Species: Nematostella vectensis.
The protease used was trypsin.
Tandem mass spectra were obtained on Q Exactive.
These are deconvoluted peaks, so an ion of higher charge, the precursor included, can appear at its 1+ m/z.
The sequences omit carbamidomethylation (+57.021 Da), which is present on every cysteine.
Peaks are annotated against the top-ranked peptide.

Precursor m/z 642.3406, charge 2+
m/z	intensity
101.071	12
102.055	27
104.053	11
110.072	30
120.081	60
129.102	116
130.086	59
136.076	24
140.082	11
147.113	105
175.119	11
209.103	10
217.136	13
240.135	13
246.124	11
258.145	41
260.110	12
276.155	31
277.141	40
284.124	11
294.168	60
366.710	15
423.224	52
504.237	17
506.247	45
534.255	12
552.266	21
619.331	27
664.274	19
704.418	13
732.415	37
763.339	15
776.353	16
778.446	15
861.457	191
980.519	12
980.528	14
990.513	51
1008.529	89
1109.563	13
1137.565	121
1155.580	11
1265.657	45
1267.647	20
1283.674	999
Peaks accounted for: 1283.674 p; 861.457 b(7); 1137.565 b(9); 129.102 y(1)-H2O; 147.113 y(1); 1008.529 b(8); 294.168 b(2); 120.081 immonium F; 130.086 y(1)-NH3; 423.224 y(3); 990.513 y(8); 506.247 b(4); 258.145 y(2)-H2O; 277.141 b(2)-NH3; 732.415 b(6); 276.155 y(2); 110.072 immonium H; 619.331 b(5); 102.055 immonium E; 552.266 y(4); 366.710 b(6)(2+); 980.528 a(8); 704.418 a(6); 534.255 y(4)-H2O
Candidate: HRPDLIEFEK, probability 99%
Modified residues: none; Precursor mass error: -0.3 ppm; Backbone bonds with an ion: 7 of 9